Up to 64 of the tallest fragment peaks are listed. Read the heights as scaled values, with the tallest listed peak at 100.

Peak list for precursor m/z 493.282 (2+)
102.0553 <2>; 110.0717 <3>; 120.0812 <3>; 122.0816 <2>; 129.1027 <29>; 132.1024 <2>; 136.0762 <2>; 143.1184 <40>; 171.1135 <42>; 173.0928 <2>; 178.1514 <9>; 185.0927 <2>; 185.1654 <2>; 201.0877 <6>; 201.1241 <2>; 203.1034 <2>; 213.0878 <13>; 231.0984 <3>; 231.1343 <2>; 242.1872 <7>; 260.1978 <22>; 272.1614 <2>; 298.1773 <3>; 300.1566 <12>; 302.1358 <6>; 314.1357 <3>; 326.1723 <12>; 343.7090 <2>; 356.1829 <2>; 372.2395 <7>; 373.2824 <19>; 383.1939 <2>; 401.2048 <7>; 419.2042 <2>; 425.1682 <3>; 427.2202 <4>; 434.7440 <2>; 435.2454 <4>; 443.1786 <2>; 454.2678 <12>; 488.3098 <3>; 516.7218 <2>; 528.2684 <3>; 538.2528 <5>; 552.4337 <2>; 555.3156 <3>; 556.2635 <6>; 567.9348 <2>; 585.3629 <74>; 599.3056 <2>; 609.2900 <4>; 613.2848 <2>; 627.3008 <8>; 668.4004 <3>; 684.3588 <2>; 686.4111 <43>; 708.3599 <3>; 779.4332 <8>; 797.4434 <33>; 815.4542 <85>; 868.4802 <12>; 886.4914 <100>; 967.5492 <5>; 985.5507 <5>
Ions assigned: 132.1024 = y1+ +L, 260.1978 = y2+ +K, 373.2824 = y3+ +I, 488.3098 = y4+ +D, 585.3629 = y5+ +P, 686.4111 = y6+ +T, 343.7090 = y6++, 815.4542 = y7+ +E, 886.4914 = y8+ +A, 171.1135 = b2+ +VA, 300.1566 = b3+ +E, 401.2048 = b4+ +T, 613.2848 = b6+ +PD, 242.1872 = y2-H2O+, 668.4004 = y6-H2O+, 797.4434 = y7-H2O+, 868.4802 = y8-H2O+, 434.7440 = y8-H2O++, 383.1939 = b4-H2O+, 708.3599 = b7-H2O+, 143.1184 = a2+, 272.1614 = a3+, 173.0928 = internal-AE-CO, 185.0927 = internal-PD-CO, 201.0877 = internal-AE, 203.1034 = internal-ET-CO, 213.0878 = internal-PD, 231.0984 = internal-ET, 302.1358 = internal-AET, 314.1357 = internal-TPD, 326.1723 = internal-PDI, 427.2202 = internal-TPDI, 443.1786 = internal-ETPD, 454.2678 = internal-PDIK, 102.0553 = imm. E
Best hit: VAETPDIKL
P(correct): 0.99
Cleavages seen: 8 of 8; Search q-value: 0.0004; Protein's organism: Homo sapiens; Measured neutral mass: 984.549 Da; Order not shown by the fragments: none

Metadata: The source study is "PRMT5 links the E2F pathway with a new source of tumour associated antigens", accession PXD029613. Sample origin: Homo sapiens. Sample details: strain: HCT116; material: colon cancer cells. Protease digestion: not performed. The data come from Orbitrap Fusion Lumos.